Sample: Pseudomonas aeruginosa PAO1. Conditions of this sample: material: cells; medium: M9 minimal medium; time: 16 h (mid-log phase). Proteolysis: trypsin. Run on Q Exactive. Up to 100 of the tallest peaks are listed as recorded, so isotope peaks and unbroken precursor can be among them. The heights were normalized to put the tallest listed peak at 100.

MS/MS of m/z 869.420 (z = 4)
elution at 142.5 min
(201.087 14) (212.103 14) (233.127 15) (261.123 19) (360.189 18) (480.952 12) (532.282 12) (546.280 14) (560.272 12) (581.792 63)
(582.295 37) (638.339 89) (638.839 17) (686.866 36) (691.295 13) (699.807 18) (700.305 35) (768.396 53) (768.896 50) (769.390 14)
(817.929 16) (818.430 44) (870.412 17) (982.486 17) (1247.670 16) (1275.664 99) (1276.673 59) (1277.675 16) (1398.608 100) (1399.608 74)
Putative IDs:
- LDRPEHETLALPYVAEELPNGSTSYSSEANGK, 0.90
Modified residues: none; Chemical formula: C150H232N40O55; Cleavages seen: 8 of 31; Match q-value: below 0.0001; Source protein: Lipoprotein (PA1064, Q9I4R0); Species: Pseudomonas aeruginosa
Identified fragments: y14 = 1398.608; b11 = 1275.664; b11 2+ = 638.339; y14 13C = 1399.608; b10 2+ = 581.792; b11 13C = 1276.673; b13 2+ = 768.396; b13 2+ 13C = 768.896; b10 2+ 13C = 582.295; b12 2+ = 686.866; PY internal = 261.123; PYV internal = 360.189; y14 2+ = 699.807; b11 2+ 13C = 638.839; b17 2+ = 982.486; b11 13C2 = 1277.675; a11 = 1247.670; b14 2+ = 817.929; b4-NH3 2+ = 233.127; AE internal = 201.087; b9 2+ = 546.280; PN internal = 212.103; y14-NH3 2+ = 691.295; PYVAE internal = 560.272